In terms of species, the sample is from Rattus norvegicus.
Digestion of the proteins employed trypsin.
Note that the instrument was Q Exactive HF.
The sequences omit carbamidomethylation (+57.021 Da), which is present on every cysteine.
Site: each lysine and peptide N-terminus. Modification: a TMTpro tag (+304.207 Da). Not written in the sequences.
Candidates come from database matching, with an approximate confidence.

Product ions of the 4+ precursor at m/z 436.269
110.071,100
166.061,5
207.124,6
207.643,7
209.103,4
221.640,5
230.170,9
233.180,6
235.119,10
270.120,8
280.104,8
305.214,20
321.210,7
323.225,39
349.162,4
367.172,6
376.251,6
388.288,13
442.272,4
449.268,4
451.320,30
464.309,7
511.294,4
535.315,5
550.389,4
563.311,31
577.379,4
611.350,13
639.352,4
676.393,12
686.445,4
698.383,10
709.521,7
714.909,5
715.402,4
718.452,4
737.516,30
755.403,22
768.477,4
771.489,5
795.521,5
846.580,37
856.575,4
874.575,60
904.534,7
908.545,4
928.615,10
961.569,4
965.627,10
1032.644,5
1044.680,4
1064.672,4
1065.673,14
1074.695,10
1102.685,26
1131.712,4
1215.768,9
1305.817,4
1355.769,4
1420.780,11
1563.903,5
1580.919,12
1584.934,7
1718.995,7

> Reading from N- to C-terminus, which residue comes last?
Lysine [K].

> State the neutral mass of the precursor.
Taking the proton mass 1.00728 off the m/z and then multiplying by 4 gives 1741.047 Da.

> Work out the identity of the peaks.
immonium H at 110.071 | whole tag at 305.214 | y(1)+ at 451.320 | y(2)+ at 611.350 | y(3)+ at 698.383 | a(1)+ at 709.521 | b(1)+ at 737.516 | y(4)+ at 755.403 | a(2)+ at 846.580 | b(2)+ at 874.575 | b(4)+ at 1044.680 | b(5)+ at 1131.712

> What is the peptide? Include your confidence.
KHIGSCK (99%)

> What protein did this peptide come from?
Adenosine 5'-monophosphoramidase HINT3 (Hint3, Q8K3P7), residues 84 to 90.

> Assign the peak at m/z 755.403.
m/z 755.403 is labelled y(4)+, which refers to the last 4 residues (GSCK), charge 1+.

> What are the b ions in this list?
b1, b2, b4 and b5.

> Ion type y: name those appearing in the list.
y1, y2, y3 and y4.